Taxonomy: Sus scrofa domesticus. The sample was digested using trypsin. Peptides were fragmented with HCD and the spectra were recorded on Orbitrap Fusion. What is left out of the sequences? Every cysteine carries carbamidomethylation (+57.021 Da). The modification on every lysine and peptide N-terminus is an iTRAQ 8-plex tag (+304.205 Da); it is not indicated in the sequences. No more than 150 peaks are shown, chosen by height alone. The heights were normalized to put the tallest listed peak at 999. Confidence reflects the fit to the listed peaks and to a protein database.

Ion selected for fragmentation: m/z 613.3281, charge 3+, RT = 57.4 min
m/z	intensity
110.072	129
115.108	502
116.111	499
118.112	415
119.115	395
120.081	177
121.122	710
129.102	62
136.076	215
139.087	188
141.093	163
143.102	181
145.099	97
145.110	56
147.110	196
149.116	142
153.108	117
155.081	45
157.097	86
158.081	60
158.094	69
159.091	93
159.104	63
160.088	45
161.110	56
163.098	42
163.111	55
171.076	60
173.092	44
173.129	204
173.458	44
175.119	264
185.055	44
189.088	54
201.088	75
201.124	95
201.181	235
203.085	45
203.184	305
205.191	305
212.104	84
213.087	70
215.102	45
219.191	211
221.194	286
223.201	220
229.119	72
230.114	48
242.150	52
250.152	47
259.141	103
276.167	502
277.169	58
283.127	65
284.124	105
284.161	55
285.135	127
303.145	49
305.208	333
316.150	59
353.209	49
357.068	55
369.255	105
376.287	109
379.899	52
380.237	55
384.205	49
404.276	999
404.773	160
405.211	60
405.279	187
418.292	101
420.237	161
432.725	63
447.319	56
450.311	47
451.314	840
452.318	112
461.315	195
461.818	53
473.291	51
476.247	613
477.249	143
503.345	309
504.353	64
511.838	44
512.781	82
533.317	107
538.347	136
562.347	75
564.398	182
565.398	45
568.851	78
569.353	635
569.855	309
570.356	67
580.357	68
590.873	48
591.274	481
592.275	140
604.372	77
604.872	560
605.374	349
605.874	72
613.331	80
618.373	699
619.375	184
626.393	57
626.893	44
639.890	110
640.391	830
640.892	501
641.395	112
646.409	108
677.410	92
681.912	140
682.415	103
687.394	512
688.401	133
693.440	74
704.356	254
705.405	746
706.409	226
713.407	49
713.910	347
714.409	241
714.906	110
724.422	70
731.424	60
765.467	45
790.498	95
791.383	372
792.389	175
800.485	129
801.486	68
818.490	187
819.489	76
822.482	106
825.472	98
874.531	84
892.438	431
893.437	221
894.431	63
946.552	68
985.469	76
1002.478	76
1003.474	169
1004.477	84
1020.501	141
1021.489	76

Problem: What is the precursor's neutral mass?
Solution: 1836.962 Da, found by subtracting 1.00728 from the m/z and multiplying the difference by 3.

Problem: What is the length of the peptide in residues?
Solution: Length: 14 residues.

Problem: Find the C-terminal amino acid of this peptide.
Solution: Arginine, symbol R.

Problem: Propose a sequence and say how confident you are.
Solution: VVDSLQTSLDAETR
Certainty: very strong

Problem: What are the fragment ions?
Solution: 175.119 is y1 +R; 276.167 is y2 +T; 405.211 is y3 +E; 476.247 is y4 +A; 591.274 is y5 +D; 704.356 is y6 +L; 791.383 is y7 +S; 892.438 is y8 +T; 1020.501 is y9 +Q; 404.276 is b1 +V; 503.345 is b2 +V; 618.373 is b3 +D; 705.405 is b4 +S; 818.490 is b5 +L; 946.552 is b6 +Q; 158.094 is y1-NH3; 259.141 is y2-NH3; 230.114 is y4-NH3++; 1002.478 is y9-H2O; 1003.474 is y9-NH3; 687.394 is b4-H2O; 800.485 is b5-H2O; 376.287 is a1; 677.410 is a4; 790.498 is a5; 613.331 is prec+++; 316.150 is int. DSL; 115.108 is reporter; 116.111 is reporter; 118.112 is reporter; 119.115 is reporter; 121.122 is reporter; 277.169 is y2 iso1; 405.279 is b1 iso1; 477.249 is y4 iso1; 504.353 is b2 iso1; 592.275 is y5 iso1; 619.375 is b3 iso1; 688.401 is b4-H2O iso1; 706.409 is b4 iso1; 792.389 is y7 iso1; 801.486 is b5-H2O iso1; 819.489 is b5 iso1; 893.437 is y8 iso1; 1004.477 is y9-NH3 iso1

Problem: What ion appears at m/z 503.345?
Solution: Identity of m/z 503.345: b2 - the first 2 residues (VV), charge 1+.